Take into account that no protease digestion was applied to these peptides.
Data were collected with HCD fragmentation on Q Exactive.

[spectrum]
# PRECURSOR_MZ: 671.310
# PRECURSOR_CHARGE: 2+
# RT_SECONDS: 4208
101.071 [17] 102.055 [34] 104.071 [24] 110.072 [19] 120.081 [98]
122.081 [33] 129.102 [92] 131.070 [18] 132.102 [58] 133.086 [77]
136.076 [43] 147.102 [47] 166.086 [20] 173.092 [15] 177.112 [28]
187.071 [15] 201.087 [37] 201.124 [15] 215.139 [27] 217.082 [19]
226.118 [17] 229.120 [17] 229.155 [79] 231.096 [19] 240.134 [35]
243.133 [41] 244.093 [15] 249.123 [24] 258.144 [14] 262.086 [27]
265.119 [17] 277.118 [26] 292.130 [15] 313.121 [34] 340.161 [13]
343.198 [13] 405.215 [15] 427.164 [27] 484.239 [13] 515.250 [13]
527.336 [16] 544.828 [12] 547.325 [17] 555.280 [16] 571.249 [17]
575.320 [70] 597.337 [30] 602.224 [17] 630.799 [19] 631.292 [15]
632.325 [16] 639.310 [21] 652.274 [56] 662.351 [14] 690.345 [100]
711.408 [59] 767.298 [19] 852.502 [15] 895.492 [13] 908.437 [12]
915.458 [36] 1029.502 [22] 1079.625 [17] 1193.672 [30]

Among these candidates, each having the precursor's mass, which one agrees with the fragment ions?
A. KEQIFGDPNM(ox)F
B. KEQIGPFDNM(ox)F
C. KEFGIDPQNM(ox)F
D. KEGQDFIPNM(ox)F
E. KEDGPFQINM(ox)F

Candidate C. Matched b and y fragment ions: 7 for A, 7 for B, 12 for C, 7 for D and 7 for E.

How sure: 99%
What each peak is: 101.071 imm Q | 102.055 imm E | 120.081 imm F | 166.086 y1 | 240.134 b2-H2O | 249.123 y2-CH4SO | 258.144 b2 | 313.121 y2 | 340.161 int PQN | 405.215 b3 | 427.164 y3 | 515.250 b9++ | 547.325 a5 | 575.320 b5 | 639.310 prec-CH4SO++ | 652.274 y5 | 662.351 a6 | 690.345 b6 | 767.298 y6 | 915.458 b8 | 1029.502 b9